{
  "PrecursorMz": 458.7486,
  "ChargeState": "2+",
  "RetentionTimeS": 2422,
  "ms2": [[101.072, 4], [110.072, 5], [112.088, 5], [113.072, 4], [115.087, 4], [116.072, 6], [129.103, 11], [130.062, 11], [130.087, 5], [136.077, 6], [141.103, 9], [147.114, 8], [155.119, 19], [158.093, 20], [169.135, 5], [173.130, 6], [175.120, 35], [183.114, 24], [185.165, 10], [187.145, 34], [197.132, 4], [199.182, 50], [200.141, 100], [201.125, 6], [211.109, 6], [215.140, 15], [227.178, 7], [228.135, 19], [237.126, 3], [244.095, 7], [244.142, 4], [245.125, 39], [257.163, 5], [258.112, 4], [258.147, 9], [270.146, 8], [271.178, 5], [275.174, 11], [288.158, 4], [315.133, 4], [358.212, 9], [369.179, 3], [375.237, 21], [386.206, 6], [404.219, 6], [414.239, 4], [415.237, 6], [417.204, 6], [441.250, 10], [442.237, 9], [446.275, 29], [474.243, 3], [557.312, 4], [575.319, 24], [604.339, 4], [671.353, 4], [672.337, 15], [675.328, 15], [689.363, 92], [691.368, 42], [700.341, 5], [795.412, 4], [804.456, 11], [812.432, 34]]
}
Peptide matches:
1. NLNEASLR (confident)
PTMs: none
Formula: C37H65N13O14
Monoisotopic mass: 915.4774 Da
Error: +5.7 ppm
Intensity explained: 48%
Bonds covered: 5 of 7
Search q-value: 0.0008
Precursor neutral mass: 915.483 Da
Interpreted peaks:
- 112.088: immonium R-NH3
- 158.093: y1-NH3
- 173.130: internal SL-CO
- 175.120: y1
- 183.114: internal SL-H2O
- 200.141: a2
- 201.125: internal SL
- 211.109: b2-NH3
- 228.135: b2
- 244.095: internal NE
- 271.178: y2-NH3
- 315.133: internal NEA
- 358.212: y3-NH3
- 375.237: y3
- 446.275: y4
- 557.312: y5-H2O
- 575.319: y5
- 671.353: y6-H2O
- 672.337: y6-NH3
- 689.363: y6

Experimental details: Sample from Bombyx mori. Experimental condition: material: whole animal; time: egg, freshly laid (white); stage: egg. Digest: trypsin. Peptides were fragmented with HCD and the spectra were recorded on Orbitrap Exploris 480.